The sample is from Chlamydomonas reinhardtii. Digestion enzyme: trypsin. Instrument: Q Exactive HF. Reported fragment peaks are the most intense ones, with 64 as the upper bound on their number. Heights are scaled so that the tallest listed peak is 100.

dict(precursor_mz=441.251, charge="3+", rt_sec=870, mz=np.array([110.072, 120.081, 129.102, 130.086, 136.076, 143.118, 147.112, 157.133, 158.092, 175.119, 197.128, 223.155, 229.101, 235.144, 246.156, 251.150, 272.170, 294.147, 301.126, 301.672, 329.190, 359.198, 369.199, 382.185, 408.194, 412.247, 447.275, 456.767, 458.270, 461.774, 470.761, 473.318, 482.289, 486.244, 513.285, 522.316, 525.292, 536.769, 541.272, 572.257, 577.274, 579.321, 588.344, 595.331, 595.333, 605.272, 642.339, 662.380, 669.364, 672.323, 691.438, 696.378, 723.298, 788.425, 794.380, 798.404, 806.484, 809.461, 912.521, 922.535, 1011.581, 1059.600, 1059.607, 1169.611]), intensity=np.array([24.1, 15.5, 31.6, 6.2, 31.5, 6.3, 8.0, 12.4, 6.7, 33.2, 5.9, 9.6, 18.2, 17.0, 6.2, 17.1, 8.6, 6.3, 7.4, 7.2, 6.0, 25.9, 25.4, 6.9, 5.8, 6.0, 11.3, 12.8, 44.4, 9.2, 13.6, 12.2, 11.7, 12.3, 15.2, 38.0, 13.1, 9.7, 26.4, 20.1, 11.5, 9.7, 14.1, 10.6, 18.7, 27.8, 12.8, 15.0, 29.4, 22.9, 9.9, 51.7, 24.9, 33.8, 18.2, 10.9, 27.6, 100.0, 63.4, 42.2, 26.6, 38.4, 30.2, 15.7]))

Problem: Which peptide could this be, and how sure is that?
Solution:
- YVHLLTHVSPR, 0.99

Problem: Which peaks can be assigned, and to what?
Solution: 110.072 Imm-H; 136.076 Imm-Y; 158.092 y1-NH3; 175.119 y1; 235.144 a2; 272.170 y2; 359.198 y3; 382.185 b3-H2O; 458.270 y4; 461.774 y8 2+; 513.285 b4; 595.331 y5; 696.378 y6; 809.461 y7; 922.535 y8; 1059.607 y9

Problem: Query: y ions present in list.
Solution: y1, y2, y3, y4, y5, y6, y7, y8 and y9.

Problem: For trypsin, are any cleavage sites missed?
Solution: There are none.

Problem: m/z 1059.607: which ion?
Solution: At m/z 1059.607: y9, corresponding to the last 9 residues (HLLTHVSPR), charge 1+.

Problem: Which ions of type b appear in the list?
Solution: b4.